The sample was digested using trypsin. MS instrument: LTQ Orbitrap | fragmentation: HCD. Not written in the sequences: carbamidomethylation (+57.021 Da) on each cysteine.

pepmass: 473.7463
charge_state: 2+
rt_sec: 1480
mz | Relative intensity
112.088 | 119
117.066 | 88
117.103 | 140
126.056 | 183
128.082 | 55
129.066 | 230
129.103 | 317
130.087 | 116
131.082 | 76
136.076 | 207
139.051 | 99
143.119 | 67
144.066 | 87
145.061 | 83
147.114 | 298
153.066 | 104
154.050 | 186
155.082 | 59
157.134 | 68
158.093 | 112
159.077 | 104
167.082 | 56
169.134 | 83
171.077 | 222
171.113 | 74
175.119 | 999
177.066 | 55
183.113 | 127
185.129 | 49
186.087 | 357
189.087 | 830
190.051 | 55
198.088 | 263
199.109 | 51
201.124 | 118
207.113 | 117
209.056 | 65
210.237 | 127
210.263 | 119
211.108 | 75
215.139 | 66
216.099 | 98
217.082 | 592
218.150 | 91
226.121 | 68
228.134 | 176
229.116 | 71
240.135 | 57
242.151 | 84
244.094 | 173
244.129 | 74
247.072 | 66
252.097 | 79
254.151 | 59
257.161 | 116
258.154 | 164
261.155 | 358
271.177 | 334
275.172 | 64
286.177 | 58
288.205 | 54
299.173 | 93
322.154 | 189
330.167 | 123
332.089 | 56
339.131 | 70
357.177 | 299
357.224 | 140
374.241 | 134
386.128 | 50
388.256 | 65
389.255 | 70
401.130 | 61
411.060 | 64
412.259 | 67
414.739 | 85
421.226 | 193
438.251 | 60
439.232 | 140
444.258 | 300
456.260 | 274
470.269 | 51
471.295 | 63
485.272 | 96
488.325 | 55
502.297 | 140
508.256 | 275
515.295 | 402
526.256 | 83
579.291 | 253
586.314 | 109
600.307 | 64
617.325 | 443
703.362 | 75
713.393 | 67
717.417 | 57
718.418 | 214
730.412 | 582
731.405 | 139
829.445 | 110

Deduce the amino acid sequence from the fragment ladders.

The 2+ precursor ion, m/z 473.7463, has neutral mass 945.478 Da.

Start at 19.018 (water plus a proton) and follow the y series from the C-terminus:
y1 147.114: +128.096 = K
y2 261.155: +114.041 = N
y3 374.241: +113.086 = L/I
y4 502.297: +128.056 = Q
y5 617.325: +115.028 = D
y6 730.412: +113.087 = L/I
Subtract the last y ion from the whole peptide (MH+): 216.07 = a gap consistent with D + T, or E + S

Take a proton (1.007) as the start and read the b series from the N-terminus:
b2 217.082: +216.075 = a gap consistent with D + T, or E + S
b3 330.167: +113.085 = L/I

These steps get as far as (216.075 Da)LDQLNK, leaving the gaps open. Any L could be I.

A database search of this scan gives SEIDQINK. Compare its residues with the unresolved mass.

216.075 Da is SE, whose residues add up to 216.075.
Whole peptide: calculated 945.477 Da, measured 945.478.

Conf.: 99%
Assignments: 189.087 a2, 217.082 b2, 730.412 y6, 617.325 y5, 261.155 y2, 129.103 y1-H2O, 357.177 IDQ internal, 147.114 y1, 421.226 y7-H2O(2+), 502.297 y4, 374.241 y3, 330.167 b3, 130.087 y1-NH3, 485.272 y4-NH3, 244.129 y2-NH3, 713.393 y6-NH3, 600.307 y5-NH3